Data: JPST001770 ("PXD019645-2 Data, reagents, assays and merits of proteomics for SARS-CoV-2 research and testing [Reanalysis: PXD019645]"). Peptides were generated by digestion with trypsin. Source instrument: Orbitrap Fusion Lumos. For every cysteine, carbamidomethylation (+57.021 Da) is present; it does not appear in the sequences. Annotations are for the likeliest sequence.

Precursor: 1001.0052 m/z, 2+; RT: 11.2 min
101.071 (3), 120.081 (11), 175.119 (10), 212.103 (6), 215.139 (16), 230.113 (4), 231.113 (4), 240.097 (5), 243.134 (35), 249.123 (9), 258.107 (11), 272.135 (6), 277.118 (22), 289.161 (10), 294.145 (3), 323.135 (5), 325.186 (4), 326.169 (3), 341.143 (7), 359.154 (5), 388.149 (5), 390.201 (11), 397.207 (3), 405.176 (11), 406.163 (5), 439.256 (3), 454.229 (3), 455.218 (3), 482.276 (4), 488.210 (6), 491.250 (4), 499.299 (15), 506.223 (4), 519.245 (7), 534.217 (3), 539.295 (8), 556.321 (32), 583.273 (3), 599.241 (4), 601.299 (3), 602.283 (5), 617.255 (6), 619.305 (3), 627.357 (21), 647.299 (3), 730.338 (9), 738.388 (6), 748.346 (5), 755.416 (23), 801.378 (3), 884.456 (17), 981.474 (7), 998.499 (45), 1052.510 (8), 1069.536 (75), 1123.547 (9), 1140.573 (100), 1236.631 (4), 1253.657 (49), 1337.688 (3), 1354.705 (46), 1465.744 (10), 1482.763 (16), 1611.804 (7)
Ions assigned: 175.119 (y(1)), 289.161 (y(2)), 499.299 (y(4)), 556.321 (y(5)), 627.357 (y(6)), 755.416 (y(7)), 884.456 (y(8)), 998.499 (y(9)), 1069.536 (y(10)), 1140.573 (y(11)), 1253.657 (y(12)), 1354.705 (y(13)), 1482.763 (y(14)), 1611.804 (y(15)), 243.134 (b(2)), 390.201 (b(3)), 519.245 (b(4)), 647.299 (b(5)), 748.346 (b(6)), 272.135 (y(2)-NH3), 482.276 (y(4)-NH3), 539.295 (y(5)-NH3), 738.388 (y(7)-NH3), 981.474 (y(9)-NH3), 1052.510 (y(10)-NH3), 1123.547 (y(11)-NH3), 1236.631 (y(12)-NH3), 1337.688 (y(13)-NH3), 1465.744 (y(14)-NH3), 730.338 (b(6)-H2O), 215.139 (a(2)), 491.250 (a(4)), 619.305 (a(5)), 212.103 (QT-H2O internal), 230.113 (QT internal), 240.097 (EQ-H2O internal), 249.123 (EF-CO internal), 258.107 (EQ internal), 277.118 (EF internal), 325.186 (PIN internal), 341.143 (EQT-H2O internal), 359.154 (EQT internal), 388.149 (EFE-H2O internal), 405.176 (FEQ internal), 406.163 (EFE internal), 506.223 (FEQT internal), 534.217 (EFEQ internal), 101.071 (immonium Q), 120.081 (immonium F)
Leading candidate: IEFEQTLAANEQAGPINR
Match probability: 99%
Molecular formula: C86H137N25O30; Calculated mass: 1999.9963 Da; Intensity explained: 93%; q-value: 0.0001